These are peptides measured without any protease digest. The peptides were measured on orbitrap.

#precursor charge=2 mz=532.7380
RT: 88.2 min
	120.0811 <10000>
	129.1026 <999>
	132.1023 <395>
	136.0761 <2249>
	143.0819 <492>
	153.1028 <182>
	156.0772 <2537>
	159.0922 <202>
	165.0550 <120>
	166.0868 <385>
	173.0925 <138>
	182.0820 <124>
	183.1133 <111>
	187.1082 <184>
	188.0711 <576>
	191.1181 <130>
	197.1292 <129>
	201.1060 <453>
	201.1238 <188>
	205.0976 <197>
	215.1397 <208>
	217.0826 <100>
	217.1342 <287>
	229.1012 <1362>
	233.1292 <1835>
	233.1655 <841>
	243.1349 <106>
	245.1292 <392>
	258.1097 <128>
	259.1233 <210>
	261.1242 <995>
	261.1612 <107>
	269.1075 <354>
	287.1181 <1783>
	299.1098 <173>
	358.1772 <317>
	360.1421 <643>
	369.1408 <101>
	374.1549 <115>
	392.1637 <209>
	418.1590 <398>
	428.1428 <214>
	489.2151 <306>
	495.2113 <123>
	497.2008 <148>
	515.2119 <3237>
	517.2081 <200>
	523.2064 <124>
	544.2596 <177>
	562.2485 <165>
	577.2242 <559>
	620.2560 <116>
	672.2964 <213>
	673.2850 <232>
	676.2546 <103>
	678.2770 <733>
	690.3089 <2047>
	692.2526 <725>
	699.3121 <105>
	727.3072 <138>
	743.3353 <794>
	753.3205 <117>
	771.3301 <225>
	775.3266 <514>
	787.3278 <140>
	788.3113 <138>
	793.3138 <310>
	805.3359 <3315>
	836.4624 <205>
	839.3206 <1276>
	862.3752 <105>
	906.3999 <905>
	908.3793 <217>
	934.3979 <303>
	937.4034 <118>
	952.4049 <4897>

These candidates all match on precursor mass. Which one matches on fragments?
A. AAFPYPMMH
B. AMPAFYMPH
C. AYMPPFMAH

Answer: A

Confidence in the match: very high
Assignments: {"156.0772": "y1", "287.1181": "y2", "418.1590": "y3", "515.2119": "y4", "258.1097": "y4^2+", "678.2770": "y5", "775.3266": "y6", "143.0819": "b2", "269.1075": "y2-18", "497.2008": "y4-18", "201.1060": "internal PM-28", "217.1342": "internal FP-28", "229.1012": "internal PM", "233.1292": "internal PY-28", "245.1292": "internal FP", "261.1242": "internal PY", "358.1772": "internal PYP", "360.1421": "internal PMM", "392.1637": "internal YPM", "489.2151": "internal PYPM", "523.2064": "internal YPMM", "620.2560": "internal PYPMM", "120.0811": "imm(F)", "136.0761": "imm(Y)"}